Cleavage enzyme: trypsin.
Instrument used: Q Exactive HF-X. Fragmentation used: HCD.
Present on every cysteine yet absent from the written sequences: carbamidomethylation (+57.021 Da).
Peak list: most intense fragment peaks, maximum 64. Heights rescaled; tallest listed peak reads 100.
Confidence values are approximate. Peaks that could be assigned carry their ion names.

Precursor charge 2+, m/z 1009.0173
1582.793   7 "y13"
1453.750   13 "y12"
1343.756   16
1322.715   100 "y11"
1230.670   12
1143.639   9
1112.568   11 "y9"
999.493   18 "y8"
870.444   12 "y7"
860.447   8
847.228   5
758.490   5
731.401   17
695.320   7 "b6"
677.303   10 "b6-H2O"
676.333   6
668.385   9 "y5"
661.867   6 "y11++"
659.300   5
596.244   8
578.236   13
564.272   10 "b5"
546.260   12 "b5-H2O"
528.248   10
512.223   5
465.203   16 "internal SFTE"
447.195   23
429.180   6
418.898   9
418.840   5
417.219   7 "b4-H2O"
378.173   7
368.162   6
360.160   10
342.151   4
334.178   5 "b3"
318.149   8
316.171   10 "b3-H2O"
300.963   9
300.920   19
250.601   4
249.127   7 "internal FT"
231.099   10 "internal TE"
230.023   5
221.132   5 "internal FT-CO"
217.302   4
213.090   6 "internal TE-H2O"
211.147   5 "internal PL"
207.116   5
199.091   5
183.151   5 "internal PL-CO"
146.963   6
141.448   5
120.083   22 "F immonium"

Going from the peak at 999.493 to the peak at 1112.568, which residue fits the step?
A gap of 113.075 fits leucine or isoleucine (L/I), residue mass 113.084.

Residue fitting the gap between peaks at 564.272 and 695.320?
A gap of 131.048 fits methionine (M), residue mass 131.040.

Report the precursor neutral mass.
Subtract 1.00728 from the m/z and multiply the result by 2: 2016.020 Da.

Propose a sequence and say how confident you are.
VSFTEMPLIESDFFNIK
Assignment confidence: 0.99